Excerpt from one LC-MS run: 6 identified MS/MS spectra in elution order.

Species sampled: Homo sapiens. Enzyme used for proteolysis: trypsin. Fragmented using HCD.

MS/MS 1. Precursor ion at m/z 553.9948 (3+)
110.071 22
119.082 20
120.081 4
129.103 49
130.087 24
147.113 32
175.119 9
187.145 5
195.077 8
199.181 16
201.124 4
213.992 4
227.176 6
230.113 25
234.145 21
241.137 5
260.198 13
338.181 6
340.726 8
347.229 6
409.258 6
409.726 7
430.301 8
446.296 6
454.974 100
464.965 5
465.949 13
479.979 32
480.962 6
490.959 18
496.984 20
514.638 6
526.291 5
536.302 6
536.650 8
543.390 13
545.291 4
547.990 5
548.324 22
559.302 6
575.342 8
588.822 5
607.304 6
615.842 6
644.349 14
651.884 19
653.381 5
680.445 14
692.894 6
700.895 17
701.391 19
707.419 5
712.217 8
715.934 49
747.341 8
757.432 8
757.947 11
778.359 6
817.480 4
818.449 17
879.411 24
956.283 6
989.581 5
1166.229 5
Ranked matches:
1) TQKNKATAHHLGLLK: confident
What each peak is:
110.071 22 immonium H
119.082 20 unknown
120.081 4 unknown
129.103 49 y(1)-H2O
130.087 24 y(1)-NH3
147.113 32 y(1)
175.119 9 unknown
187.145 5 y(3)²⁺
195.077 8 unknown
199.181 16 unknown
201.124 4 unknown
213.992 4 unknown
227.176 6 unknown
230.113 25 b(2)
234.145 21 unknown
241.137 5 unknown
260.198 13 y(2)
338.181 6 unknown
340.726 8 y(6)²⁺
347.229 6 unknown
409.258 6 y(7)²⁺
409.726 7 unknown
430.301 8 y(4)
446.296 6 unknown
454.974 100 unknown
464.965 5 unknown
465.949 13 unknown
479.979 32 unknown
480.962 6 unknown
490.959 18 unknown
496.984 20 unknown
514.638 6 unknown
526.291 5 unknown
536.302 6 unknown
536.650 8 unknown
543.390 13 y(5)
545.291 4 unknown
547.990 5 precursor-H2O³⁺
548.324 22 precursor-NH3³⁺
559.302 6 b(10)²⁺
575.342 8 unknown
588.822 5 unknown
607.304 6 unknown
615.842 6 b(11)²⁺
644.349 14 b(12)²⁺
651.884 19 y(12)²⁺
653.381 5 b(6)-H2O
680.445 14 y(6)
692.894 6 unknown
700.895 17 b(13)²⁺
701.391 19 b(13)²⁺ isotope
707.419 5 y(13)-NH3²⁺
712.217 8 unknown
715.934 49 y(13)²⁺
747.341 8 unknown
757.432 8 b(14)²⁺
757.947 11 unknown
778.359 6 unknown
817.480 4 unknown
818.449 17 unknown
879.411 24 unknown
956.283 6 unknown
989.581 5 y(9)
1166.229 5 unknown

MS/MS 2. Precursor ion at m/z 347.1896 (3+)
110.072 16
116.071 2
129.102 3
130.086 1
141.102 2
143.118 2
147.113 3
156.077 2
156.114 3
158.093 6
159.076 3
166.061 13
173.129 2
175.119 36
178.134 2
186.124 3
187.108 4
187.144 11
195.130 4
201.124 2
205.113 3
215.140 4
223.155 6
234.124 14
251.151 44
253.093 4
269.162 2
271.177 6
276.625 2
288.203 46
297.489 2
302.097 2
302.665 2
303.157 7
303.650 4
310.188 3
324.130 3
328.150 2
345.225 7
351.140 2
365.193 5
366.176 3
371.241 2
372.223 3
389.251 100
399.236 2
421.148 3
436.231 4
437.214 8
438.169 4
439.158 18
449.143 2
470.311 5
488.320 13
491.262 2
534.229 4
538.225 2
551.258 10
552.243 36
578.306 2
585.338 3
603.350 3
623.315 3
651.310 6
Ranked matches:
1) IHN[Deamidated]ADVTLR: confident
What each peak is:
110.072 16 immonium H
116.071 2 unknown
129.102 3 unknown
130.086 1 unknown
141.102 2 unknown
143.118 2 unknown
147.113 3 unknown
156.077 2 unknown
156.114 3 unknown
158.093 6 y(1)-NH3
159.076 3 unknown
166.061 13 unknown
173.129 2 int. VT-CO
175.119 36 y(1)
178.134 2 unknown
186.124 3 y(3)-H2O²⁺
187.108 4 unknown
187.144 11 int. TL-CO
195.130 4 y(3)²⁺
201.124 2 int. VT
205.113 3 unknown
215.140 4 int. TL
223.155 6 a(2)
234.124 14 unknown
251.151 44 b(2)
253.093 4 int. HN[Deamidated]
269.162 2 unknown
271.177 6 y(2)-NH3
276.625 2 b(5)²⁺
288.203 46 y(2)
297.489 2 unknown
302.097 2 int. N[Deamidated]AD
302.665 2 unknown
303.157 7 unknown
303.650 4 unknown
310.188 3 unknown
324.130 3 int. HN[Deamidated]A
328.150 2 unknown
345.225 7 unknown
351.140 2 unknown
365.193 5 unknown
366.176 3 b(3)
371.241 2 y(3)-H2O
372.223 3 y(3)-NH3
389.251 100 y(3)
399.236 2 unknown
421.148 3 unknown
436.231 4 unknown
437.214 8 b(4)
438.169 4 unknown
439.158 18 int. HN[Deamidated]AD
449.143 2 unknown
470.311 5 y(4)-H2O
488.320 13 y(4)
491.262 2 unknown
534.229 4 b(5)-H2O
538.225 2 unknown
551.258 10 unknown
552.243 36 b(5)
578.306 2 unknown
585.338 3 y(5)-H2O
603.350 3 y(5)
623.315 3 a(6)
651.310 6 b(6)

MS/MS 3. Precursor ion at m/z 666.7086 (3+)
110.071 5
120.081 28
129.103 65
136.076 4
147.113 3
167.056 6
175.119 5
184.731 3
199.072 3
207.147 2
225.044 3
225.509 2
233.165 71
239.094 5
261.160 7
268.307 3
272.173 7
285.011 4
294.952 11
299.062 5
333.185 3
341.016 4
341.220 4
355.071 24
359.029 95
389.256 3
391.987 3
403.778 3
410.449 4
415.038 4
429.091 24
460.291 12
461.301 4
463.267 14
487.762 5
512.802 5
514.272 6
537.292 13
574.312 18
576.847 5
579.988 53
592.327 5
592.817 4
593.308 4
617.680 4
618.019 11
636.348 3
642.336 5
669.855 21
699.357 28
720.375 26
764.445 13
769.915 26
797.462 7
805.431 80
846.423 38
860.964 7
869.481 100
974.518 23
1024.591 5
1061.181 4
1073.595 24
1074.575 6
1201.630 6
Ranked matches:
1) FIKAVTHQVKFGQQNPR: confident
What each peak is:
110.071 5 immonium H
120.081 28 immonium F
129.103 65 unknown
136.076 4 unknown
147.113 3 unknown
167.056 6 unknown
175.119 5 y(1)
184.731 3 unknown
199.072 3 unknown
207.147 2 unknown
225.044 3 unknown
225.509 2 unknown
233.165 71 a(2)
239.094 5 unknown
261.160 7 b(2)
268.307 3 unknown
272.173 7 y(2)
285.011 4 unknown
294.952 11 unknown
299.062 5 unknown
333.185 3 unknown
341.016 4 unknown
341.220 4 unknown
355.071 24 unknown
359.029 95 unknown
389.256 3 b(3)
391.987 3 unknown
403.778 3 unknown
410.449 4 unknown
415.038 4 unknown
429.091 24 unknown
460.291 12 b(4)
461.301 4 unknown
463.267 14 b(8)²⁺
487.762 5 y(8)²⁺
512.802 5 b(9)²⁺
514.272 6 y(4)
537.292 13 y(9)²⁺
574.312 18 unknown
576.847 5 b(10)²⁺
579.988 53 y(15)³⁺
592.327 5 unknown
592.817 4 y(10)-NH3²⁺
593.308 4 unknown
617.680 4 y(16)³⁺
618.019 11 unknown
636.348 3 unknown
642.336 5 y(5)
669.855 21 y(11)²⁺
699.357 28 y(6)
720.375 26 y(12)²⁺
764.445 13 unknown
769.915 26 y(13)²⁺
797.462 7 b(7)
805.431 80 y(14)²⁺
846.423 38 y(7)
860.964 7 y(15)-NH3²⁺
869.481 100 y(15)²⁺
974.518 23 y(8)
1024.591 5 b(9)
1061.181 4 unknown
1073.595 24 y(9)
1074.575 6 unknown
1201.630 6 y(10)

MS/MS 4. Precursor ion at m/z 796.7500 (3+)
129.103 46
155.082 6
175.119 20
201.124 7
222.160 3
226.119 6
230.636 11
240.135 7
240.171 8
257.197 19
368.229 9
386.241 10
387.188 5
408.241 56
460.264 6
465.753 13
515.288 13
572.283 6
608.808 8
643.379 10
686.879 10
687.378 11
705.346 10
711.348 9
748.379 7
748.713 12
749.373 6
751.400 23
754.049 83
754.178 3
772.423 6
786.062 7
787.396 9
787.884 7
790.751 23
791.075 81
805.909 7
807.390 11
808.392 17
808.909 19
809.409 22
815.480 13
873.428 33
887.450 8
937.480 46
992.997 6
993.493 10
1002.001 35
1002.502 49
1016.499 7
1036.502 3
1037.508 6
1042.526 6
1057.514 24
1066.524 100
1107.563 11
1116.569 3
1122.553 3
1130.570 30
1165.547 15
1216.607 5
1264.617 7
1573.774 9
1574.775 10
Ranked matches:
1) KKEEKEDEISLEDLIERER: confident
What each peak is:
129.103 46 b(2)²⁺
155.082 6 unknown
175.119 20 y(1)
201.124 7 int. IS
222.160 3 unknown
226.119 6 unknown
230.636 11 y(3)²⁺
240.135 7 unknown
240.171 8 b(2)-NH3
257.197 19 b(2)
368.229 9 b(3)-H2O
386.241 10 b(3)
387.188 5 int. KEE
408.241 56 y(6)²⁺
460.264 6 y(3)
465.753 13 y(7)²⁺
515.288 13 b(4)
572.283 6 y(4)-NH3
608.808 8 b(10)²⁺
643.379 10 b(5)
686.879 10 y(11)²⁺
687.378 11 y(11)²⁺ isotope
705.346 10 unknown
711.348 9 y(17)³⁺
748.379 7 unknown
748.713 12 unknown
749.373 6 unknown
751.400 23 y(12)²⁺
754.049 83 y(18)³⁺
754.178 3 unknown
772.423 6 b(6)
786.062 7 unknown
787.396 9 unknown
787.884 7 unknown
790.751 23 precursor-H2O³⁺
791.075 81 precursor-NH3³⁺
805.909 7 unknown
807.390 11 unknown
808.392 17 unknown
808.909 19 y(13)²⁺
809.409 22 y(13)²⁺ isotope
815.480 13 y(6)
873.428 33 y(14)²⁺
887.450 8 b(7)
937.480 46 y(15)²⁺
992.997 6 y(16)-H2O²⁺
993.493 10 y(16)-NH3²⁺
1002.001 35 y(16)²⁺
1002.502 49 y(16)²⁺ isotope
1016.499 7 b(8)
1036.502 3 unknown
1037.508 6 unknown
1042.526 6 y(8)-NH3
1057.514 24 y(17)-H2O²⁺
1066.524 100 y(17)²⁺
1107.563 11 b(18)²⁺
1116.569 3 unknown
1122.553 3 unknown
1130.570 30 y(18)²⁺
1165.547 15 unknown
1216.607 5 b(10)
1264.617 7 unknown
1573.774 9 b(13)
1574.775 10 b(13) isotope

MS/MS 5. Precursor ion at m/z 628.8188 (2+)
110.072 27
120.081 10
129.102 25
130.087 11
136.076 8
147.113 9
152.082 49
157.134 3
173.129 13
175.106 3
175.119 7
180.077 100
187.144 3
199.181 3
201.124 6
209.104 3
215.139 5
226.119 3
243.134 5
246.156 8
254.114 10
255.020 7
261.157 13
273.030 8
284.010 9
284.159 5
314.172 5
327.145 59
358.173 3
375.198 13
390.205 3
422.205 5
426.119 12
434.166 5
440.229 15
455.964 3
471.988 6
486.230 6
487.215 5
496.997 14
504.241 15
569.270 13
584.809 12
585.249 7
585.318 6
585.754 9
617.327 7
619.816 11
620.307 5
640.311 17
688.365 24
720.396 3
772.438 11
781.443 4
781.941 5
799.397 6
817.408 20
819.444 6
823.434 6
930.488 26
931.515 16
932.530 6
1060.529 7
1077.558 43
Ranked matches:
1) [Acetyl]-HFLEAIENNK: confident
What each peak is:
110.072 27 immonium H
120.081 10 immonium F
129.102 25 y(1)-H2O
130.087 11 y(1)-NH3
136.076 8 unknown
147.113 9 y(1)
152.082 49 a(1)
157.134 3 unknown
173.129 13 unknown
175.106 3 unknown
175.119 7 unknown
180.077 100 b(1)
187.144 3 unknown
199.181 3 unknown
201.124 6 unknown
209.104 3 unknown
215.139 5 int. LE-CO
226.119 3 unknown
243.134 5 int. LE
246.156 8 unknown
254.114 10 unknown
255.020 7 unknown
261.157 13 y(2)
273.030 8 unknown
284.010 9 unknown
284.159 5 unknown
314.172 5 int. LEA
327.145 59 b(2)
358.173 3 y(3)-NH3
375.198 13 y(3)
390.205 3 int. FLE
422.205 5 unknown
426.119 12 unknown
434.166 5 unknown
440.229 15 b(3)
455.964 3 unknown
471.988 6 unknown
486.230 6 y(4)-H2O
487.215 5 y(4)-NH3
496.997 14 unknown
504.241 15 y(4)
569.270 13 b(4)
584.809 12 unknown
585.249 7 unknown
585.318 6 unknown
585.754 9 unknown
617.327 7 y(5)
619.816 11 precursor-H2O²⁺
620.307 5 precursor-NH3²⁺
640.311 17 b(5)
688.365 24 y(6)
720.396 3 unknown
772.438 11 unknown
781.443 4 unknown
781.941 5 unknown
799.397 6 y(7)-H2O
817.408 20 y(7)
819.444 6 unknown
823.434 6 unknown
930.488 26 y(8)
931.515 16 unknown
932.530 6 unknown
1060.529 7 y(9)-NH3
1077.558 43 y(9)

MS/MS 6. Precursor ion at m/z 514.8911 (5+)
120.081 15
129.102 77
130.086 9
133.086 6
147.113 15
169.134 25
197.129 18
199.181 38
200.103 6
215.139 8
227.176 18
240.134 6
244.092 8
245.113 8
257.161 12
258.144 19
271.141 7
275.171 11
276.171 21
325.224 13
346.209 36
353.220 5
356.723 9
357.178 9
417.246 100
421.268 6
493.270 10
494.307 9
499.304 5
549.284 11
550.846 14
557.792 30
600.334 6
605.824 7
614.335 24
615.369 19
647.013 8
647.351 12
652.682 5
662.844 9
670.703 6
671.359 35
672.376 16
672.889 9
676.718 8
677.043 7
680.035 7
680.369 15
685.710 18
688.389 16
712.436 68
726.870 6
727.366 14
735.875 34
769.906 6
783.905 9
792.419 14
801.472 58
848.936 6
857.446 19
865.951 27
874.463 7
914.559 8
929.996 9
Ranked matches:
1) DDKKKELQELNELFKPVVAAQK: confident
What each peak is:
120.081 15 immonium F
129.102 77 y(1)-H2O
130.086 9 y(1)-NH3
133.086 6 unknown
147.113 15 y(1)
169.134 25 int. PV-CO
197.129 18 int. PV
199.181 38 unknown
200.103 6 int. AQ
215.139 8 unknown
227.176 18 unknown
240.134 6 unknown
244.092 8 int. NE
245.113 8 unknown
257.161 12 y(2)-H2O
258.144 19 y(2)-NH3
271.141 7 int. AAQ
275.171 11 y(2)
276.171 21 int. FK
325.224 13 int. KPV
346.209 36 y(3)
353.220 5 unknown
356.723 9 y(7)²⁺
357.178 9 int. ELN
417.246 100 y(4)
421.268 6 unknown
493.270 10 b(8)²⁺
494.307 9 y(9)²⁺
499.304 5 unknown
549.284 11 unknown
550.846 14 y(10)²⁺
557.792 30 b(9)²⁺
600.334 6 unknown
605.824 7 b(10)-NH3²⁺
614.335 24 b(10)²⁺
615.369 19 y(11)²⁺
647.013 8 unknown
647.351 12 unknown
652.682 5 b(16)³⁺
662.844 9 b(11)-NH3²⁺
670.703 6 unknown
671.359 35 b(11)²⁺
672.376 16 unknown
672.889 9 unknown
676.718 8 unknown
677.043 7 unknown
680.035 7 unknown
680.369 15 unknown
685.710 18 b(17)³⁺
688.389 16 unknown
712.436 68 y(7)
726.870 6 b(12)-H2O²⁺
727.366 14 b(6)-NH3
735.875 34 b(12)²⁺
769.906 6 unknown
783.905 9 b(13)-NH3²⁺
792.419 14 b(13)²⁺
801.472 58 unknown
848.936 6 unknown
857.446 19 b(14)-NH3²⁺
865.951 27 b(14)²⁺
874.463 7 unknown
914.559 8 unknown
929.996 9 b(15)²⁺